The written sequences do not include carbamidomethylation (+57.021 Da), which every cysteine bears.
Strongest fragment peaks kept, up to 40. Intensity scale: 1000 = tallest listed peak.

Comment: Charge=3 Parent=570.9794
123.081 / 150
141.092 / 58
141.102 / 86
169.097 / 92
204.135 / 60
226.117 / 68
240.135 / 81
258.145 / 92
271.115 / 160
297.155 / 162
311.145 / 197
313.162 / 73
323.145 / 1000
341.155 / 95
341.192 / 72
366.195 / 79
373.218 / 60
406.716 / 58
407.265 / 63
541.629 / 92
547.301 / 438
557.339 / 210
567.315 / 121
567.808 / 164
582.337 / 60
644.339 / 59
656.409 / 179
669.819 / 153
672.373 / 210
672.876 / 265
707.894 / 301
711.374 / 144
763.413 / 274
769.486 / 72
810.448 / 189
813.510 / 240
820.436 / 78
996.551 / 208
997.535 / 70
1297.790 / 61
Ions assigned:
204.135,y2 +GK
341.192,y3 +H
582.337,y5 +QL
711.374,y6 +Q(deam)
810.448,y7 +V
996.551,y9 +SV
567.315,y10++ +H
672.373,y12++ +PL
707.894,y13++ +A
820.436,y15++ +PQ
547.301,y15+++
169.097,b2 +AP
297.155,b3 +Q
763.413,y14-NH3++
141.102,a2
672.876,y12++ iso1
ID: APQAPLHSVVQ(deam)QLHGK
Assignment confidence: probable, 95%
Modified residues: deamidation on Q11
Precursor mass error: -2.9 ppm
Matched intensity: 44%
From protein: Ribosomal protein S6 kinase alpha-1 (RPS6KA1, Q15418)
Position in protein: 395-410
Taxon: Homo sapiens

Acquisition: The sample analysed here came from Homo sapiens. Sample conditions: run type: fraction series; strain: HEK293; material: cells; fraction: 22. Digestion enzyme: trypsin. Fragmentation: HCD.